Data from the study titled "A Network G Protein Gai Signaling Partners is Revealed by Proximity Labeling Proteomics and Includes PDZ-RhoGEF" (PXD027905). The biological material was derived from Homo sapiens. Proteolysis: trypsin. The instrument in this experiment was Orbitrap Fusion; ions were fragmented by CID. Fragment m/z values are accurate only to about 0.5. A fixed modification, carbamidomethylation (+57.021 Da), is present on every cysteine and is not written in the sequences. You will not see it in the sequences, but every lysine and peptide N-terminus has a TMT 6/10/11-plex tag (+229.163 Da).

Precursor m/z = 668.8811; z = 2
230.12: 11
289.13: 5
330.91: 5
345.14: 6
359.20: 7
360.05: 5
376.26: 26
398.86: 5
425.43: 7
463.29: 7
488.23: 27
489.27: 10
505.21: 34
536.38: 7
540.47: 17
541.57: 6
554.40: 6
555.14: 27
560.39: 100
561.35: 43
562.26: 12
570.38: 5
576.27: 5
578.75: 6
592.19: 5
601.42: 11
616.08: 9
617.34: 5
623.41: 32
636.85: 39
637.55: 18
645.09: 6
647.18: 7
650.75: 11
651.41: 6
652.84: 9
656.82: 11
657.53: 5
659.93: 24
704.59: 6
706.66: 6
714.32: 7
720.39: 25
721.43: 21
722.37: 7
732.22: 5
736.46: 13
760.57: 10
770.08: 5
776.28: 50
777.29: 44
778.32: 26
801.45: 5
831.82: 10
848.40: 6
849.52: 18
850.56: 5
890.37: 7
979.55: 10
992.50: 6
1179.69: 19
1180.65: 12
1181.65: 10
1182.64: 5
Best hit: EELLSCK (99%)
PTMs: only the fixed ones
Share of listed intensity explained: 21%
Backbone bonds with an ion: 6 of 6
Protein match: Protein FAM171A1 (FAM171A1, Q5VUB5)
Precursor neutral mass: 1335.748 Da
Residues the ladder does not order: none
Ions assigned: 376.26 y1 | 536.38 y2 | 623.41 y3 | 736.46 y4 | 849.52 y5 | 425.43 y5++ | 359.20 b1 | 488.23 b2 | 601.42 b3 | 714.32 b4 | 801.45 b5 | 659.93 parent-H2O++ | 489.27 b2 13C | 850.56 y5 13C